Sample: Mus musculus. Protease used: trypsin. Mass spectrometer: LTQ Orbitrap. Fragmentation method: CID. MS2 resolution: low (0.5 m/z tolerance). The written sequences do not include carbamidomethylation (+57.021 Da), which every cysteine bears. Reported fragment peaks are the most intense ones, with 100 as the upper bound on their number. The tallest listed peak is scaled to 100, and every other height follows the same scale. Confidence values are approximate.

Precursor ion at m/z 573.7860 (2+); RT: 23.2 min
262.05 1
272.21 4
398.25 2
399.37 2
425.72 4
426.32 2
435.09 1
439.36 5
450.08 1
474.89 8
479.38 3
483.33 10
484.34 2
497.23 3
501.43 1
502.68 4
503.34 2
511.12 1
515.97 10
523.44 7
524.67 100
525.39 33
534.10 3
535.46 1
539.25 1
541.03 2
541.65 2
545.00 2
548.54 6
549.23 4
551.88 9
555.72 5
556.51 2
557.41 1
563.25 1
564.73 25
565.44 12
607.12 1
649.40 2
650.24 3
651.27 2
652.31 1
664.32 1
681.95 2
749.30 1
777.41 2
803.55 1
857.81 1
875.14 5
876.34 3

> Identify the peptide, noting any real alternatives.
1) TPAKVS[Phospho]PNPR [99%]

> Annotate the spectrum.
272.21 y2; 483.33 y4; 650.24 y5; 439.36 y7^2+; 474.89 y8^2+; 523.44 y9^2+; 497.23 b5; 425.72 y8-98^2+; 479.38 b5-18; 777.41 b8-98; 524.67 precursor-98^2+; 564.73 precursor-18^2+; 484.34 y4 M+1

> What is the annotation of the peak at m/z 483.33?
The signal at m/z 483.33 is annotated y4: the last 4 residues (PNPR), charge 1+.